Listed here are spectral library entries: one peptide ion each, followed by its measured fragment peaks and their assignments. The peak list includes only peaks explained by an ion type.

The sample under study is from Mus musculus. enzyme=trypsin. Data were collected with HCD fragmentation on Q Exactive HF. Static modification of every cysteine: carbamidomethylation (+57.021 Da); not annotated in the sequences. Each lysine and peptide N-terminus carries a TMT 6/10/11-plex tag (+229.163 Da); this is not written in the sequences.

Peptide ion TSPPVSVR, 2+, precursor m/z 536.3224
157.10		0.08 "int(SP-CO)"
157.11		0.02 "y1-H2O"
158.09		0.28 "y1-NH3"
159.11		0.30 "int(VS-CO)"
167.12		0.02 "int(PP-CO)"
169.13		0.05 "int(PV-CO)"
175.12		1.00 "y1"
185.09		0.10 "int(SP)"
187.11		0.12 "int(VS)"
195.11		0.05 "int(PP)"
197.13		0.06 "int(PV)"
230.17		0.56 "cleaved tag"
257.16		0.10 "y2-NH3"
264.13		0.02 "int(SPP-H2O)"
266.15		0.05 "int(PVS-H2O)"
274.19		0.09 "y2"
282.15		0.07 "int(SPP)"
284.16		0.08 "int(PVS)"
294.18		0.21 "int(PPV)"
303.22		0.18 "a1"
331.22		0.34 "b1"
344.19		0.09 "y3-NH3"
361.22		0.08 "y3"
381.21		0.21 "int(SPPV)"
390.25		0.14 "a2"
400.24		0.16 "b2-H2O"
418.25		0.77 "b2"
460.29		0.02 "y4"
480.28		0.05 "int(PPVSV)"
497.29		0.02 "b3-H2O"
515.30		0.07 "b3"
540.31		0.05 "y5-NH3"
557.34		0.13 "y5"
636.38		0.02 "y6-H2O"
637.37		0.23 "y6-NH3"
654.39		0.37 "y6"
683.43		0.20 "a5"
711.42		0.20 "b5"
724.40		0.04 "y7-NH3"
741.43		0.22 "y7"
770.46		0.07 "a6"
780.45		0.11 "b6-H2O"
798.46		0.21 "b6"
ID confidence: 99%

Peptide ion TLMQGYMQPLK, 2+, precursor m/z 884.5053
230.17		1.00 "cleaved tag"
303.22		0.09 "a1"
331.22		0.39 "b1"
376.28		0.58 "y1"
416.31		0.12 "a2"
444.30		0.39 "b2"
575.34		0.31 "b3"
586.41		0.63 "y3"
675.41		0.10 "a4"
697.45		0.10 "y4-NH3"
703.40		0.07 "b4"
760.42		0.27 "b5"
895.49		0.23 "a6"
923.49		0.10 "b6"
ID confidence: 90%

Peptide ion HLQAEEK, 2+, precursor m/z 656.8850
230.17		1.00 "cleaved tag"
339.23		0.11 "a1"
367.23		0.30 "b1"
376.27		0.13 "y1"
480.31		0.08 "b2"
505.32		0.06 "y2"
608.37		0.08 "b3"
634.36		0.03 "y3"
679.41		0.02 "b4"
705.40		0.08 "y4"
808.45		0.03 "b5"
833.46		0.04 "y5"
946.54		0.09 "y6"
ID confidence: 99%

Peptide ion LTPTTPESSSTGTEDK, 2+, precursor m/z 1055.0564
171.11		0.02 "int(TP-CO)"
181.10		0.05 "int(TP-H2O)"
199.11		0.07 "int(TP)"
227.10		0.05 "int(PE)"
230.17		1.00 "cleaved tag"
282.14		0.04 "int(TPT-H2O)"
296.12		0.01 "int(PES-H2O)"
300.16		0.02 "int(TPT)"
314.13		0.02 "int(PES)"
315.26		0.25 "a1"
343.25		0.45 "b1"
376.28		0.48 "y1"
416.31		0.10 "a2"
426.29		0.04 "b2-H2O"
444.30		0.39 "b2"
491.30		0.10 "y2"
614.41		0.03 "a4"
620.35		0.06 "y3"
642.40		0.07 "b4"
715.46		0.04 "a5"
721.39		0.02 "y4"
725.44		0.03 "b5-H2O"
743.45		0.07 "b5"
778.41		0.07 "y5"
879.46		0.05 "y6"
966.49		0.05 "y7"
1140.56		0.04 "y9"
1141.56		0.05 "y9 iso1"
1348.64		0.01 "y11-H2O"
1366.65		0.06 "y11"
ID confidence: 99%